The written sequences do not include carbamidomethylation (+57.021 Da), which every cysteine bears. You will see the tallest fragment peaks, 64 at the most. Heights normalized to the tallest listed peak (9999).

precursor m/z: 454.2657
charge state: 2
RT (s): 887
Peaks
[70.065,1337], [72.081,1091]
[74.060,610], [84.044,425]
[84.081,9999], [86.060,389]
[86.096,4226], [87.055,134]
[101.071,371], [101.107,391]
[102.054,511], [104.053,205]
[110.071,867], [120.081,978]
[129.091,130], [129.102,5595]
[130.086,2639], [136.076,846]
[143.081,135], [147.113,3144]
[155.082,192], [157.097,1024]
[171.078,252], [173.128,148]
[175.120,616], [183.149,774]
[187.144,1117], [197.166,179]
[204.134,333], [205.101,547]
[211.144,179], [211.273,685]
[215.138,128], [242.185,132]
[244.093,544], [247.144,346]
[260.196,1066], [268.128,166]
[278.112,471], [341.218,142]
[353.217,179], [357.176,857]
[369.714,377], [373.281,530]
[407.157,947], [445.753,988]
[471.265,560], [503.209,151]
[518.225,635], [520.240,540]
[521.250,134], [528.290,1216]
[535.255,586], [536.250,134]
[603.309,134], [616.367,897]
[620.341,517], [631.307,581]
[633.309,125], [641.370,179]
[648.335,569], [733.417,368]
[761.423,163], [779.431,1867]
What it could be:
* KYNELLK [leaning, 70%]
Peak annotations:
84.044 E-H2O immonium
84.081 K-NH3 immonium
86.096 L/I immonium
87.055 N immonium
101.107 a1
102.054 E immonium
129.102 y1-H2O
130.086 y1-NH3
136.076 Y immonium
147.113 y1
242.185 y2-H2O
260.196 y2
268.128 b4^2+
357.176 internal NEL
373.281 y3
407.157 internal YNE
445.753 parent-NH3^2+
518.225 b4-NH3
520.240 internal YNEL
535.255 b4
616.367 y5
620.341 a5
631.307 b5-NH3
648.335 b5
761.423 b6
779.431 y6

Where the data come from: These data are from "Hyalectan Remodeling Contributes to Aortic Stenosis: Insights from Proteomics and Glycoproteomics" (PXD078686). The material is from Homo sapiens. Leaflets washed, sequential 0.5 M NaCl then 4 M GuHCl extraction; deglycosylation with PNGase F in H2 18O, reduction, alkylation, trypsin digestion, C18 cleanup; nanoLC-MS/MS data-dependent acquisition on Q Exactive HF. Experimental condition: material: aortic valve leaflet; extract: 4 M guanidine hydrochloride extract (core matrisome), deglycosylated. The proteins had been digested by trypsin. Mass spectrometer Q Exactive HF, fragmentation HCD.